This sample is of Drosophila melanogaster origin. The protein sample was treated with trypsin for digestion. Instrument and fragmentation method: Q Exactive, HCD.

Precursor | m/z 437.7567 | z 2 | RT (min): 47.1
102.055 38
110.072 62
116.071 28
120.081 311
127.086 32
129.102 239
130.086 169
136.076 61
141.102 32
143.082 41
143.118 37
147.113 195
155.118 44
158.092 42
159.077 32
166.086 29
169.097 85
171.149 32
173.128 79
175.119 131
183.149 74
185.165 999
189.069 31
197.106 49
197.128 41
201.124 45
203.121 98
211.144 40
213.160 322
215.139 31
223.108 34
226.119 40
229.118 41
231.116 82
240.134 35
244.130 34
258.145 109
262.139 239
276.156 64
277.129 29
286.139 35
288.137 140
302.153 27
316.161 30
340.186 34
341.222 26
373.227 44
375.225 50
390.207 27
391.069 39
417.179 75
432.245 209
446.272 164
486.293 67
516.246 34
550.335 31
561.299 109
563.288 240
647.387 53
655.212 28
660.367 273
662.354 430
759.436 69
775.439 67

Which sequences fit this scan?
VIVMGLDK [almost certain, 99%]

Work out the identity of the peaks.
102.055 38 none
110.072 62 none
116.071 28 none
120.081 311 none
127.086 32 none
129.102 239 y1-H2O
130.086 169 y1-NH3
136.076 61 none
141.102 32 none
143.082 41 none
143.118 37 none
147.113 195 y1
155.118 44 none
158.092 42 none
159.077 32 none
166.086 29 none
169.097 85 none
171.149 32 none
173.128 79 none
175.119 131 none
183.149 74 none
185.165 999 a2
189.069 31 internal MG
197.106 49 none
197.128 41 none
201.124 45 internal LD-CO
203.121 98 internal VM-CO
211.144 40 none
213.160 322 b2
215.139 31 none
223.108 34 none
226.119 40 none
229.118 41 internal LD
231.116 82 internal VM
240.134 35 none
244.130 34 y2-H2O
258.145 109 none
262.139 239 y2
276.156 64 none
277.129 29 none
286.139 35 internal GLD
288.137 140 internal VMG
302.153 27 internal MGL
316.161 30 none
340.186 34 none
341.222 26 none
373.227 44 none
375.225 50 y3
390.207 27 none
391.069 39 none
417.179 75 internal MGLD
432.245 209 y4
446.272 164 none
486.293 67 none
516.246 34 none
550.335 31 none
561.299 109 none
563.288 240 y5
647.387 53 none
655.212 28 none
660.367 273 none
662.354 430 y6
759.436 69 none
775.439 67 y7